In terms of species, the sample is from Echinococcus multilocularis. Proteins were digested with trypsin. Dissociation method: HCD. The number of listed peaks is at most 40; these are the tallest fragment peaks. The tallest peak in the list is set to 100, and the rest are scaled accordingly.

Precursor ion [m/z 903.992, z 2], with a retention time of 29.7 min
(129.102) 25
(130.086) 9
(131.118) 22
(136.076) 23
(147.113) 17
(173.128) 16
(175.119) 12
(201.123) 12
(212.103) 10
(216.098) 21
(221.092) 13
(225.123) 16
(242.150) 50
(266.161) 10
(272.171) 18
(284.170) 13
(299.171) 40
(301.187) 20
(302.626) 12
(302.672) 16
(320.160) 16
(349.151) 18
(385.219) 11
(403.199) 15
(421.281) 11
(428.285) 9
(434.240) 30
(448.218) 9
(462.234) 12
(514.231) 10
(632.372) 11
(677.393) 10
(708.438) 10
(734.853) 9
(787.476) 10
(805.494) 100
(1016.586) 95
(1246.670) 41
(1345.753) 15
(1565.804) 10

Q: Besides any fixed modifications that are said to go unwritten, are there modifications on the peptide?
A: Nope.

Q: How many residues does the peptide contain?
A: Number of residues: 16.

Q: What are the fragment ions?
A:
129.102 → y1-18
130.086 → y1-17
136.076 → immonium Y
147.113 → y1
173.128 → int(VT-28)
201.123 → int(VT)
212.103 → int(PN)
221.092 → int(GY)
225.123 → b2-17
242.150 → b2
266.161 → y2-18
284.170 → y2
299.171 → b3
320.160 → int(GYV)
349.151 → int(QGY)
385.219 → y3
421.281 → int(PPLL)
434.240 → a4
448.218 → int(QGYV)
462.234 → b4
632.372 → int(PNPPLL)
708.438 → y6
787.476 → y7-18
805.494 → y7
1016.586 → y9
1246.670 → y11
1345.753 → y12

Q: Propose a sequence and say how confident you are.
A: LQGYVTEPNPPLLTHK
ID confidence: very high

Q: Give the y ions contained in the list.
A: y1, y2, y3, y6, y7, y9, y11 and y12.

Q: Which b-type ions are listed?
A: b2, b3 and b4.

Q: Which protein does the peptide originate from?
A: Epidermal growth factor receptor kinase (EmuJ_000099700, A0A087VYN4), residues 332 to 347.